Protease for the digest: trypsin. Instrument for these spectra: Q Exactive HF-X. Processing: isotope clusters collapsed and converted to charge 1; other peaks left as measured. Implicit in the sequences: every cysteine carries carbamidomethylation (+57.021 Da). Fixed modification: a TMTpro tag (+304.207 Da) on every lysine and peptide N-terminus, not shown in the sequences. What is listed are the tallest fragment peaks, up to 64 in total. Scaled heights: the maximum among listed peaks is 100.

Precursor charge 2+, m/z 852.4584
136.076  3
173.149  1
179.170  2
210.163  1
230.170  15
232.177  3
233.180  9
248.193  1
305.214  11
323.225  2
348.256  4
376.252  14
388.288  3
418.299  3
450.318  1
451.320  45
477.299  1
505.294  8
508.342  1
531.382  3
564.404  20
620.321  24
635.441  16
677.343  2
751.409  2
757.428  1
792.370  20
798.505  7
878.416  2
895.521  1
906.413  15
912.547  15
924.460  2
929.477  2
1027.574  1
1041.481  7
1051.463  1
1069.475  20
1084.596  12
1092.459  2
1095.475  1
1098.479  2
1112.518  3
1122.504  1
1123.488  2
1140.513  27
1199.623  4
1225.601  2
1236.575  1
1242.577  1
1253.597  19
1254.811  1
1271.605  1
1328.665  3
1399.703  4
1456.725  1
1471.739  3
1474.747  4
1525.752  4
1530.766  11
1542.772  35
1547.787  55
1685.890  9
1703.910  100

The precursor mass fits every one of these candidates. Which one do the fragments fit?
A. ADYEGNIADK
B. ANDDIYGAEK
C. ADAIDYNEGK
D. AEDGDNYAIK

Result: D, AEDGDNYAIK.

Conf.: confident, 99%
Fragment matches:
* 451.320 = y1
* 564.404 = y2
* 635.441 = y3
* 798.505 = y4
* 912.547 = y5
* 1027.574 = y6
* 1084.596 = y7
* 1199.623 = y8
* 1328.665 = y9
* 376.252 = b1
* 505.294 = b2
* 620.321 = b3
* 677.343 = b4
* 792.370 = b5
* 906.413 = b6
* 1069.475 = b7
* 1140.513 = b8
* 1253.597 = b9
* 895.521 = y5-NH3
* 1051.463 = b7-H2O
* 1122.504 = b8-H2O
* 1123.488 = b8-NH3
* 1236.575 = b9-NH3
* 348.256 = a1
* 477.299 = a2
* 878.416 = a6
* 1041.481 = a7
* 1112.518 = a8
* 1225.601 = a9
* 1703.910 = parent
* 136.076 = imm Y
* 305.214 = intact tag